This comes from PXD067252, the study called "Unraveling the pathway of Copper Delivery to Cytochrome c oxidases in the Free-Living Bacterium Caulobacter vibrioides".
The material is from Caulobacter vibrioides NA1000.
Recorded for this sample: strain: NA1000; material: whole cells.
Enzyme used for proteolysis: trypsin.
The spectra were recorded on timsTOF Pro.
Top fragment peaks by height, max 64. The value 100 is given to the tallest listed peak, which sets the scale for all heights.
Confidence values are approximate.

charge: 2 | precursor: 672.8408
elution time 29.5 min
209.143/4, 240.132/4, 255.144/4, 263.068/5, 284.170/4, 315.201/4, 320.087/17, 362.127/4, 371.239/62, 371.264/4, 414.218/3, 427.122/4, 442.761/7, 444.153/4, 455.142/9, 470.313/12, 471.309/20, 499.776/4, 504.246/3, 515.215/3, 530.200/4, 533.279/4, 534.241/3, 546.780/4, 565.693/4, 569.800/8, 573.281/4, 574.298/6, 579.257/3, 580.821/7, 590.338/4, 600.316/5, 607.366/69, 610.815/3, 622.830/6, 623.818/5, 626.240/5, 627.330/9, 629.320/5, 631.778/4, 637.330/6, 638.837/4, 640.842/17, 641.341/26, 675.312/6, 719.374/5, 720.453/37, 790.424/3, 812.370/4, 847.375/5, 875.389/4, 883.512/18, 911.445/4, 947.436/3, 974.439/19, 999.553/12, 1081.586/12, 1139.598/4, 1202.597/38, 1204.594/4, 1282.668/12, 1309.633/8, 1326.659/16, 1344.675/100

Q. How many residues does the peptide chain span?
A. It has 12 residues.

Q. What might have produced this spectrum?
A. AAGM[Oxidation]DYLHVPVR
Confidence: 0.99

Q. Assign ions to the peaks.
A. y3 at 371.24; b5-18 at 444.15; y4 at 470.31; y8^2 at 499.78; y9^2 at 573.28; y5-17 at 590.34; y5 at 607.37; y11^2 at 637.33; p-64^2 at 640.84; y6 at 720.45; y7 at 883.51; b9 at 974.44; y10 at 1202.60; p at 1344.68

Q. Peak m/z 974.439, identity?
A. At m/z 974.439 the ion is b9, which denotes the first 9 residues (AAGMDYLHV), charge 1+.

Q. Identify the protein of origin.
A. Phosphatase (CCNA_00973, A0A0H3C6T6), residues 57 to 68.

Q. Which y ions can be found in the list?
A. y3, y4, y5, y6, y7, y8, y9, y10 and y11.